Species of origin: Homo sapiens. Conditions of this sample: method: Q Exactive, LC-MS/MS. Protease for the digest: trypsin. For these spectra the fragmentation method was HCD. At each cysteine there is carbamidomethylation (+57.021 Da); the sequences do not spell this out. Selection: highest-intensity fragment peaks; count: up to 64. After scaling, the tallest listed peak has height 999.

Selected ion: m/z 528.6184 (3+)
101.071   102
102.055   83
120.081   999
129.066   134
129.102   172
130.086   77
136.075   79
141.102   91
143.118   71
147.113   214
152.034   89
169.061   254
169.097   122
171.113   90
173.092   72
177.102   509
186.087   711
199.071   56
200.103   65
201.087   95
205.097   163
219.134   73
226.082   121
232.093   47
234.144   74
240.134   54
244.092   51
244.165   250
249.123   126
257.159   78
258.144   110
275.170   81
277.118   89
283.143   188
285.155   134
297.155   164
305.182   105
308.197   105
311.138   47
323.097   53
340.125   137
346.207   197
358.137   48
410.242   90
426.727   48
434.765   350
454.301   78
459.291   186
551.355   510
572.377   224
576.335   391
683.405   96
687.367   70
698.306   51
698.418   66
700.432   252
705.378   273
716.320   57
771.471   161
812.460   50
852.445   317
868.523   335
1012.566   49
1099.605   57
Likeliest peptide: GQVAESGSPAQLLAQK, firm, 99%
PTMs: none; Mass error: +1.2 ppm; Bonds covered: 11 of 15; Organism: Homo sapiens; Order not shown by the fragments: G1-Q2, A4-E5, S6-S8
Assignments:
101.071   102 [immonium Q]
102.055   83 [immonium E]
120.081   999 [unknown]
129.066   134 [unknown]
129.102   172 [y1-H2O]
130.086   77 [y1-NH3]
136.075   79 [unknown]
141.102   91 [unknown]
143.118   71 [unknown]
147.113   214 [y1]
152.034   89 [unknown]
169.061   254 [b2-NH3]
169.097   122 [unknown]
171.113   90 [unknown]
173.092   72 [unknown]
177.102   509 [unknown]
186.087   711 [b2]
199.071   56 [unknown]
200.103   65 [unknown]
201.087   95 [unknown]
205.097   163 [unknown]
219.134   73 [unknown]
226.082   121 [unknown]
232.093   47 [internal-SGS]
234.144   74 [unknown]
240.134   54 [unknown]
244.092   51 [unknown]
244.165   250 [unknown]
249.123   126 [unknown]
257.159   78 [a3]
258.144   110 [y2-NH3]
275.170   81 [y2]
277.118   89 [unknown]
283.143   188 [unknown]
285.155   134 [b3]
297.155   164 [internal-PAQ]
305.182   105 [unknown]
308.197   105 [unknown]
311.138   47 [unknown]
323.097   53 [unknown]
340.125   137 [unknown]
346.207   197 [y3]
358.137   48 [unknown]
410.242   90 [internal-PAQL]
426.727   48 [unknown]
434.765   350 [y8++]
454.301   78 [unknown]
459.291   186 [y4]
551.355   510 [unknown]
572.377   224 [y5]
576.335   391 [unknown]
683.405   96 [y6-NH3]
687.367   70 [unknown]
698.306   51 [b8-H2O]
698.418   66 [unknown]
700.432   252 [y6]
705.378   273 [unknown]
716.320   57 [b8]
771.471   161 [y7]
812.460   50 [unknown]
852.445   317 [unknown]
868.523   335 [y8]
1012.566   49 [unknown]
1099.605   57 [y11]